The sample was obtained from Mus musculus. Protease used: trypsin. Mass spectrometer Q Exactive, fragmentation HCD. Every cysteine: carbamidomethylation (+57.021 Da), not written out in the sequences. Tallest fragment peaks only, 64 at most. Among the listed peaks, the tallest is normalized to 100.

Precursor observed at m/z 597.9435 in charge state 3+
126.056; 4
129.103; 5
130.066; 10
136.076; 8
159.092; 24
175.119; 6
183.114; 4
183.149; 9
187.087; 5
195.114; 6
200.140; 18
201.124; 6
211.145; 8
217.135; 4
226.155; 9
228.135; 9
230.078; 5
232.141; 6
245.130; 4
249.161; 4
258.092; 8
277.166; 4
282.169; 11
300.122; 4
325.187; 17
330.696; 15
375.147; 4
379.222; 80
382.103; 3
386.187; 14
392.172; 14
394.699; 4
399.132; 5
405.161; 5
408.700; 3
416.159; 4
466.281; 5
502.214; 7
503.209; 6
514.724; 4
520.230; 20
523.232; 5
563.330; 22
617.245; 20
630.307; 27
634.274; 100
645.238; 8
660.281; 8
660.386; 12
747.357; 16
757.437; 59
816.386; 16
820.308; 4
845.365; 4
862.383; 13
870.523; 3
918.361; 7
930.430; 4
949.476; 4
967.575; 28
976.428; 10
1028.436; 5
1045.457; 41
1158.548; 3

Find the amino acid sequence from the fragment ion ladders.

Precursor neutral mass is 1790.809 Da (m/z 597.9435, charge state 3+).

y series, read from the C-terminus, beginning at water plus a proton (19.018):
y1 175.119: +156.101 = R
y2 232.141: +57.022 = G
y3 392.172: +160.031 = C(+57.02)
y4 520.230: +128.058 = Q
y5 634.274: +114.044 = N
y6 747.357: +113.083 = L/I
y7 862.383: +115.026 = D
y8 976.428: +114.045 = N
Mass difference, last y ion to MH+: 815.39 = a stretch that the mass alone does not identify

b series read N-terminus first; origin at a proton (1.007):
b2 226.155: +225.148 = tentatively K + P, order unknown
b3 386.187: +160.032 = C(+57.02)
b5 630.307: +244.120 = tentatively F + P, or L/I + M, order unknown
b6 816.386: +186.079 = W
b7 930.430: +114.044 = N
b8 1045.457: +115.027 = D
b9 1158.548: +113.091 = L/I

Result: [225.148]C[244.120]WNDLNQCGR, incomplete where a mass is shown. Any L could be I.

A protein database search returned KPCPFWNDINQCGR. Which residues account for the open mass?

- KP: calculated 225.148, observed 225.148
- PF: calculated 244.121, observed 244.120
The whole peptide comes to 1790.798 Da, against 1790.809 measured.

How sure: 99%
Assigned peaks: 175.119 -> y1 | 232.141 -> y2 | 392.172 -> y3 | 520.230 -> y4 | 634.274 -> y5 | 747.357 -> y6 | 862.383 -> y7 | 976.428 -> y8 | 226.155 -> b2 | 386.187 -> b3 | 630.307 -> b5 | 816.386 -> b6 | 408.700 -> b6++ | 930.430 -> b7 | 1045.457 -> b8 | 523.232 -> b8++ | 1158.548 -> b9 | 375.147 -> y3-NH3 | 503.209 -> y4-NH3 | 617.245 -> y5-NH3 | 845.365 -> y7-NH3 | 1028.436 -> b8-NH3 | 514.724 -> b8-NH3++ | 217.135 -> PF-CO internal | 230.078 -> ND internal | 245.130 -> PF internal | 258.092 -> PC internal | 405.161 -> CPF internal | 416.159 -> WND internal | 502.214 -> PCPF internal | 660.281 -> PFWND internal | 159.092 -> immonium W
Probably co-isolated: NLPLPPPPPPR [z=2] - 228.135 -> b2 | 325.187 -> b3 | 466.281 -> y4 | 563.330 -> y5 | 660.386 -> y6 | 757.437 -> y7 | 870.523 -> y8 | 967.575 -> y9